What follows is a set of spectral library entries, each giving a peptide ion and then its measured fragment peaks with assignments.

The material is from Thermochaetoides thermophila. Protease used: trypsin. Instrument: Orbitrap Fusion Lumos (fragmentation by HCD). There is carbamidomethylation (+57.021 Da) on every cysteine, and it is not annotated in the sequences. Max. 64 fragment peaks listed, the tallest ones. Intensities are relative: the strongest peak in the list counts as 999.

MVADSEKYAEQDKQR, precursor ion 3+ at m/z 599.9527
187.071	12	int AD
203.121	673	a2
231.116	193	b2
240.134	20	?
274.104	18	int ADS
302.154	25	b3
303.178	23	y2
385.136	22	?
403.147	19	int ADSE
431.273	89	y3
519.255	16	y8 2+
523.250	66	y13 3+
531.242	13	?
546.300	41	y4
556.273	51	y14 3+
583.302	80	y9 2+
583.952	12	?
594.280	12	precursor-NH3 3+
638.818	10	y10-H2O 2+
647.824	31	y10 2+
674.359	64	y5
676.294	16	?
682.831	14	y11-NH3 2+
691.340	186	y11 2+
694.305	45	?
739.848	16	y12-H2O 2+
740.343	24	y12-NH3 2+
748.853	177	y12 2+
765.342	19	?
775.366	70	y13-H2O 2+
775.864	87	y13-NH3 2+
784.371	999	y13 2+
803.401	77	y6
824.901	15	y14-H2O 2+
825.400	24	y14-NH3 2+
833.906	229	y14 2+
838.898	10	?
839.399	15	?
857.412	10	y7-NH3
874.438	157	y7
894.384	19	?
1020.477	11	y8-NH3
1037.501	219	y8
1137.470	23	?
1165.596	39	y9
ID confidence: 99%

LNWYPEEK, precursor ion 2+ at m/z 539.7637
183.113	133	?
185.165	60	?
187.144	38	?
194.081	16	?
199.108	17	int PE-CO
200.139	62	a2
211.108	147	b2-NH3
213.160	46	?
215.139	19	?
227.103	63	int PE
228.134	286	b2
240.134	26	?
248.107	40	?
258.145	90	y2-H2O
261.123	14	int YP
273.135	55	int NW-CO
276.155	175	y2
284.103	15	?
301.130	32	int NW
305.129	17	?
322.155	59	int WY-CO
350.150	27	int WY
356.145	130	int PEE
369.192	23	?
374.156	24	?
387.187	50	y3-H2O
390.167	21	int YPE
397.187	54	b3-NH3
403.199	24	?
405.198	32	y3
414.214	60	b3
417.687	37	y6-NH3 2+
419.171	21	?
453.228	16	?
464.193	24	int NWY
466.195	22	?
466.230	14	?
467.224	14	?
484.240	50	y4-H2O
502.251	999	y4
514.247	17	?
519.208	24	int YPEE
524.265	21	?
527.293	13	?
531.251	25	precursor-NH3 2+
532.255	82	?
552.248	27	?
560.250	15	b4-NH3
582.253	13	?
611.296	29	?
620.301	19	?
647.304	43	y5-H2O
665.314	340	y5
698.328	36	?
734.386	22	?
751.365	15	?
752.366	29	?
765.413	18	?
827.370	36	?
851.392	383	y6
864.481	16	?
865.429	59	?
948.409	88	y7-NH3
965.435	175	y7
ID confidence: 99%